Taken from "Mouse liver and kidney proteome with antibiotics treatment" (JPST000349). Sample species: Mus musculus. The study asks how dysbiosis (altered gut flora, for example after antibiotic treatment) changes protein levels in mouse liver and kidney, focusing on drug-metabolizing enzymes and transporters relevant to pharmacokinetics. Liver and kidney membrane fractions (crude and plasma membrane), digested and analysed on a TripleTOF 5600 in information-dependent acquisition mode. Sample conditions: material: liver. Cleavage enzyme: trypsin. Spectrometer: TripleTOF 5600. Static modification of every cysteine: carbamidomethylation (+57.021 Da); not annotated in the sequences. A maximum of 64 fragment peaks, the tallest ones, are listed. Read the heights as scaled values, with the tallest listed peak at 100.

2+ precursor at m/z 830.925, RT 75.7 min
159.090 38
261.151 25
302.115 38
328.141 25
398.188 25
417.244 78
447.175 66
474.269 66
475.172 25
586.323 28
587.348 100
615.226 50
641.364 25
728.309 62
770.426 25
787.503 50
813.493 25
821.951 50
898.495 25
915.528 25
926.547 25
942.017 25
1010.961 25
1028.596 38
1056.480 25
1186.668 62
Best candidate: [Acetyl]-MDWGTLQSILGGVNK
How sure: near certain, 99%
Elemental formula: C73H117N19O23S
Theoretical neutral mass: 1659.8290 Da
Backbone bonds with an ion: 7 of 14
Measured neutral mass: 1659.835 Da
Annotated peaks:
- 159.09: imm. W
- 261.15: y2
- 302.12: DW internal
- 417.24: y4
- 447.18: a3
- 474.27: y5
- 475.17: b3
- 587.35: y6
- 615.23: b5-H2O
- 728.31: b6-H2O
- 770.43: y8-NH3
- 898.50: y9-NH3
- 915.53: y9
- 1028.60: y10
- 1056.48: b9-H2O
- 1186.67: y12